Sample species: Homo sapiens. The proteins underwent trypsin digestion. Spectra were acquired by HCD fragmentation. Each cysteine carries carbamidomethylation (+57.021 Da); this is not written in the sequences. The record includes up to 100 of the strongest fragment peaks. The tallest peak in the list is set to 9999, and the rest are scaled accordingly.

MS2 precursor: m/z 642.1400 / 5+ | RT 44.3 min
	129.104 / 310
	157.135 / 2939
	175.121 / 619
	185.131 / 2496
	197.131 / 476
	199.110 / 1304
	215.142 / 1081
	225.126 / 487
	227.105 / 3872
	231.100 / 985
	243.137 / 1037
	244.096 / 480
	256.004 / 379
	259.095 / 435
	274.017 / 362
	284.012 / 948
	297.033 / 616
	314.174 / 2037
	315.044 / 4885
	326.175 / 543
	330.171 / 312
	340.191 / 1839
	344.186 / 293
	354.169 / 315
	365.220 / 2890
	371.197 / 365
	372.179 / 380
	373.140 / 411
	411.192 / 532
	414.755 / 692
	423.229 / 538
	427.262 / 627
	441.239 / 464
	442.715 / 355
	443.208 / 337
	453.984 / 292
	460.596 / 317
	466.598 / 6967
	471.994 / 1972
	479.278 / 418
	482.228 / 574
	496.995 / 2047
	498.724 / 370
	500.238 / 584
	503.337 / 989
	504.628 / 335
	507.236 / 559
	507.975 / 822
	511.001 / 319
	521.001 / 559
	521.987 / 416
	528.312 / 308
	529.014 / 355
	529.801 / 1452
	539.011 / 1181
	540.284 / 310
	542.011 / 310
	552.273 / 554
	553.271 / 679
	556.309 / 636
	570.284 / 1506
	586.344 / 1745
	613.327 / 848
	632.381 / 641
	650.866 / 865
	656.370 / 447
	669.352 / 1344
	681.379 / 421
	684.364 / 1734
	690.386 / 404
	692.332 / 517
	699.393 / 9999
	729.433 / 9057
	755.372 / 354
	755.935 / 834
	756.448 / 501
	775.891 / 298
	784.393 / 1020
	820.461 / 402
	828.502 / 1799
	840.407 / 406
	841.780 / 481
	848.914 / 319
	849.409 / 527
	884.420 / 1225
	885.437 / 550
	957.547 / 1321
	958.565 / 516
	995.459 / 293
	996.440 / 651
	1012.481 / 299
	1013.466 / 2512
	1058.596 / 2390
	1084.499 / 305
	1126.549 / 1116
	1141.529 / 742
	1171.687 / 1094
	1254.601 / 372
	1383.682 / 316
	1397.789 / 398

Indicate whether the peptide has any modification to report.
No modification to report.

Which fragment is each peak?
157.135 is a2 | 175.121 is y1 | 185.131 is b2 | 197.131 is VP internal | 199.110 is PE-CO internal | 215.142 is IT internal | 225.126 is LE-H2O internal | 227.105 is PE internal | 231.100 is TE internal | 243.137 is LE internal | 244.096 is DQ internal | 259.095 is EE internal | 314.174 is b3 | 326.175 is EVP internal | 330.171 is TEV internal | 340.191 is ELP internal | 344.186 is EIT internal | 354.169 is ELE-H2O internal | 365.220 is y6²⁺ | 371.197 is LEGA internal | 372.179 is ELE internal | 373.140 is NEE internal | 414.755 is y7²⁺ | 427.262 is b4 | 441.239 is PEIT internal | 466.598 is y12³⁺ | 479.278 is y8²⁺ | 503.337 is y4 | 528.312 is a5 | 529.801 is y9²⁺ | 540.284 is PAKDQ internal | 556.309 is b5 | 570.284 is PEITE internal | 586.344 is y10²⁺ | 613.327 is b6 | 632.381 is y5 | 650.866 is y11²⁺ | 656.370 is a7 | 669.352 is PEITEV internal | 684.364 is b7 | 690.386 is y12-H2O²⁺ | 699.393 is y12²⁺ | 729.433 is y6 | 755.935 is y13²⁺ | 784.393 is b15²⁺ | 820.461 is y14²⁺ | 828.502 is y7 | 840.407 is b16-NH3²⁺ | 841.780 is y22³⁺ | 848.914 is b16²⁺ | 849.409 is b16²⁺ M+1 | 957.547 is y8 | 1058.596 is y9 | 1171.687 is y10 | 1397.789 is y12

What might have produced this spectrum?
ALELEGAPAKDQTNEELPEITEVPESIKR
Conf.: very high